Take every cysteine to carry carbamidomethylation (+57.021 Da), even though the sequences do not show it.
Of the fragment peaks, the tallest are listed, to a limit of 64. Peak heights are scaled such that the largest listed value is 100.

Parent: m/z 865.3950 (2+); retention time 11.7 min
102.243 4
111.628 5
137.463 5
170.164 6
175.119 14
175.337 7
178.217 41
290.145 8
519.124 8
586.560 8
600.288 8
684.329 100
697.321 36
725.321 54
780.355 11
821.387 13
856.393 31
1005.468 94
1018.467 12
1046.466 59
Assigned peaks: 175.119 (y1 +R), 290.145 (y2 +D), 684.329 (y6), 821.387 (y7 +H), 1005.468 (y9 +PS), 600.288 (y11^2 +GH), 780.355 (y15^2), 725.321 (b8), 1046.466 (b11 +PSH), 697.321 (a8), 1018.467 (a11), 856.393 (precursor-H2O^2)
Hits: {"GISGSEGHPSHPPAEDR": "probable, 90%"}
Mods: none | Theoretical neutral mass: 1728.7816 Da | Mass error: -3.5 ppm | Intensity explained: 84% | Bonds covered: 7 of 16 | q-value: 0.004 | Residues whose order the peaks leave open: G1-I2, S3-E6, G7-H8, P9-S10, P12-E15

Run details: Experimental condition: run type: standard; material: synthetic tryptic peptide pool. Fragmentation was carried out by HCD, with Orbitrap Fusion ETD as the instrument. Origin: chemical peptide synthesis.